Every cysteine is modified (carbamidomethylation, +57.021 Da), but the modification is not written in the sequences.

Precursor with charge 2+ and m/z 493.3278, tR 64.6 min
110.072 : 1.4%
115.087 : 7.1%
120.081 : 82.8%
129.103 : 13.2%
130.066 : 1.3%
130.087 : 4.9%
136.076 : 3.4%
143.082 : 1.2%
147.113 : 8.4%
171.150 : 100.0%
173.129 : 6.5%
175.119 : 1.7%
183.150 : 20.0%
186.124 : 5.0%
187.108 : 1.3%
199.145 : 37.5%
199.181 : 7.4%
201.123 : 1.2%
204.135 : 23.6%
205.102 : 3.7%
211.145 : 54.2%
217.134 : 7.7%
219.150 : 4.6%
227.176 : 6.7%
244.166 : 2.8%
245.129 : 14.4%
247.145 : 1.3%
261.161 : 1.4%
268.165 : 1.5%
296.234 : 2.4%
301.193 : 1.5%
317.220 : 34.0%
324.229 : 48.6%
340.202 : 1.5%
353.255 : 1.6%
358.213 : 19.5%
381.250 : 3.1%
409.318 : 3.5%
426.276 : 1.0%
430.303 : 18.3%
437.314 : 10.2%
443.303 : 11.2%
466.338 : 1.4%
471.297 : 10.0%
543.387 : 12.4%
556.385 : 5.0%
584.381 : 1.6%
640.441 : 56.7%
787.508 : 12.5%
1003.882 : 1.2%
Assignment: VVFPLILGK (confidence 99%)
Formula: C50H84N10O10
Theoretical neutral mass: 984.6372 Da
Explained intensity: 90%
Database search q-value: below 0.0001
Neutral mass: 984.641 Da
Matched peaks: immonium F at 120.081, y1-H2O at 129.103, y1-NH3 at 130.087, y1 at 147.113, a2 at 171.150, internal-PL-CO at 183.150, y2-H2O at 186.124, y2-NH3 at 187.108, b2 at 199.145, internal-LI-CO at 199.181, y2 at 204.135, internal-PL at 211.145, internal-FP-CO at 217.134, internal-VF-CO at 219.150, internal-LI at 227.176, internal-FP at 245.129, internal-VF at 247.145, y3 at 317.220, internal-PLI at 324.229, internal-FPL at 358.213, y4 at 430.303, internal-PLIL at 437.314, internal-FPLI at 471.297, y5 at 543.387, y6 at 640.441, y7 at 787.508

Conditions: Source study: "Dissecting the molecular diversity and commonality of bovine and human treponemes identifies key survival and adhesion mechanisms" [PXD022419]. Sample conditions: material: cell pellet. The proteins had been digested by trypsin. The mass spectrometer was Q Exactive.